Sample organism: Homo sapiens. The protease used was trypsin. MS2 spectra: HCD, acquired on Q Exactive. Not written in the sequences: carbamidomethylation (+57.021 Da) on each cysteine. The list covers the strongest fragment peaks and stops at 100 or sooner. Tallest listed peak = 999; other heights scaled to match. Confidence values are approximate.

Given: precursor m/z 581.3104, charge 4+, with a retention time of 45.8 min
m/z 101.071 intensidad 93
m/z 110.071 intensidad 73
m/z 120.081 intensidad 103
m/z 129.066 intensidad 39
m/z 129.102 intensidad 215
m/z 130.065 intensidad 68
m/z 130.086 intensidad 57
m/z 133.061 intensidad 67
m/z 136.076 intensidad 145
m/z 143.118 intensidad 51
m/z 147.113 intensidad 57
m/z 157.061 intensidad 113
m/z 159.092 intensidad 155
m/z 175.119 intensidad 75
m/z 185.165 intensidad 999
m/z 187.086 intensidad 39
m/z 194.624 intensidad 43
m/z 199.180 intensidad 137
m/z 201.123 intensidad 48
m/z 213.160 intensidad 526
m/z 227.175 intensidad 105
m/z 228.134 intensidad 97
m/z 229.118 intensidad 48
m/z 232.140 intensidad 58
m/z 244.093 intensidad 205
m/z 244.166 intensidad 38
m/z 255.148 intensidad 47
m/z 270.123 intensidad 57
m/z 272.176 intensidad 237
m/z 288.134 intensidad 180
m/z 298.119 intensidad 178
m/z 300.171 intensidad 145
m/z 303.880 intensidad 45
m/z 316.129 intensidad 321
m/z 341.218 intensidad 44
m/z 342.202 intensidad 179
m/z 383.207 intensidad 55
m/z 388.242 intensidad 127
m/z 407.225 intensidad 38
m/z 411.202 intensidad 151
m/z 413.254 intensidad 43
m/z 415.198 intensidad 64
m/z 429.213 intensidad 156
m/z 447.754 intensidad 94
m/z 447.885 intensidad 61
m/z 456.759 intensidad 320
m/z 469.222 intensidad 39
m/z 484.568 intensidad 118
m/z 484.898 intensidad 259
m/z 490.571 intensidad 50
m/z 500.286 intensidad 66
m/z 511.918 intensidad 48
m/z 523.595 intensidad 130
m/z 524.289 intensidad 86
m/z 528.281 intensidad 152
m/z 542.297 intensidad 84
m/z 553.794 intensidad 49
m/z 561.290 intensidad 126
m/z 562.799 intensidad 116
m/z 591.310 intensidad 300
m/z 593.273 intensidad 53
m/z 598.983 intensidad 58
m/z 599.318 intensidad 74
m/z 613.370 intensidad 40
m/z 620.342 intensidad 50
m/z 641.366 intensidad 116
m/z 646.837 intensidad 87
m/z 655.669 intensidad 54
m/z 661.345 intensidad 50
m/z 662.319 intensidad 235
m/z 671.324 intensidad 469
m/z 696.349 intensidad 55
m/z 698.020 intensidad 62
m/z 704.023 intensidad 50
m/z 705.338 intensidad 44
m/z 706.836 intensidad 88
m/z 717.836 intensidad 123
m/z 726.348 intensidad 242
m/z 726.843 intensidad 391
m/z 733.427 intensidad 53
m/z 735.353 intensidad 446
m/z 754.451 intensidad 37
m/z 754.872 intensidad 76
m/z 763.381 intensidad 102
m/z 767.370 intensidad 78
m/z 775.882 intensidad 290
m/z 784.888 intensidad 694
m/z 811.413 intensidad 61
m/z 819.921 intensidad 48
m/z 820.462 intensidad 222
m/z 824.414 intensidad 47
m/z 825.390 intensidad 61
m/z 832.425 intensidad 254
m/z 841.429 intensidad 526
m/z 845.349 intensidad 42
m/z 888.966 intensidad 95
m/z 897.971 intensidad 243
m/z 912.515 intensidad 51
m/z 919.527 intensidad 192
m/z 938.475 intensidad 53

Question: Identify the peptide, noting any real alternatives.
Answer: LVEWIIVQCGPDVGRPDRGR
Confidence in the match: high, 99%

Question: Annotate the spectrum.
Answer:
Imm-Q: 101.071
y3³⁺: 130.086
Imm-W: 159.092
y1: 175.119
a2: 185.165
y3²⁺: 194.624
int. II-CO: 199.180
int. VE-CO: 201.123
b2: 213.160
int. II: 227.175
int. VQ: 228.134
int. VE: 229.118
y2: 232.140
int. WI-CO: 272.176
int. EW-CO: 288.134
int. EW-H2O: 298.119
int. WI: 300.171
int. EW: 316.129
int. IVQ: 341.218
b3: 342.202
y3: 388.242
y7²⁺: 407.225
int. EWI-H2O: 411.202
int. WII: 413.254
int. VEW: 415.198
int. EWI: 429.213
y8-H2O²⁺: 447.754
y12³⁺: 447.885
y8²⁺: 456.759
y13³⁺: 490.571
a4: 500.286
y14³⁺: 523.595
b4: 528.281
int. EWII: 542.297
y10-H2O²⁺: 553.794
y15³⁺: 561.290
y10²⁺: 562.799
y11²⁺: 591.310
y16³⁺: 598.983
y16³⁺ 13C: 599.318
a5: 613.370
b5: 641.366
y12-H2O²⁺: 662.319
y12²⁺: 671.324
y18³⁺: 704.023
y13-H2O²⁺: 726.348
y13-NH3²⁺: 726.843
y13²⁺: 735.353
b6: 754.451
y14-H2O²⁺: 775.882
y14²⁺: 784.888
y15-H2O²⁺: 832.425
y15²⁺: 841.429
y16-H2O²⁺: 888.966
y16²⁺: 897.971
y8: 912.515

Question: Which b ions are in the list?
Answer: b2, b3, b4, b5 and b6.